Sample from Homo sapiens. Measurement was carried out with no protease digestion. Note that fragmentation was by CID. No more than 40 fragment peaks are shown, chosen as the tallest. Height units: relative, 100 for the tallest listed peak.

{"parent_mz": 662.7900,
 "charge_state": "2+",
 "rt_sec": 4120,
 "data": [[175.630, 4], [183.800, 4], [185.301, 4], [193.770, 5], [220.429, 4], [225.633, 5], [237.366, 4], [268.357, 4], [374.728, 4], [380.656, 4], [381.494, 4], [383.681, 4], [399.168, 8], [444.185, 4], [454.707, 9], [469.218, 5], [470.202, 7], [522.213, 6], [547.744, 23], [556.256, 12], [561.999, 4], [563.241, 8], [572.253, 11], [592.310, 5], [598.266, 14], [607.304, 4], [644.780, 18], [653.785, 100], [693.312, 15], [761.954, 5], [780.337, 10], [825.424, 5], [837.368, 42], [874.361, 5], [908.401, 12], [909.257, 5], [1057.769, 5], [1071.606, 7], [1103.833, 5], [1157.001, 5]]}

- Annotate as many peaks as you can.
  469.218 → y3
556.256 → y4
693.312 → y5
780.337 → y6
837.368 → y7
908.401 → y8
454.707 → y8^2
547.744 → y9^2
598.266 → y10^2
572.253 → b10^2
399.168 → b3-H2O
470.202 → b4-H2O
563.241 → b10-H2O^2
653.785 → prec-H2O^2

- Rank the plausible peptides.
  {"ETWAGSHSMRY": 0.99}

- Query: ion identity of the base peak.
  At m/z 653.785 the ion is prec-H2O^2, which denotes the whole peptide after loss of water.

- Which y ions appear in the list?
  y3, y4, y5, y6, y7, y8, y9 and y10.

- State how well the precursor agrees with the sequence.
  With a calculated m/z of 662.7906, the error comes to -0.9 ppm.

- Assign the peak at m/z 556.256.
  Ion: y4. m/z: 556.256. Corresponds to the last 4 residues (SMRY), charge 1+.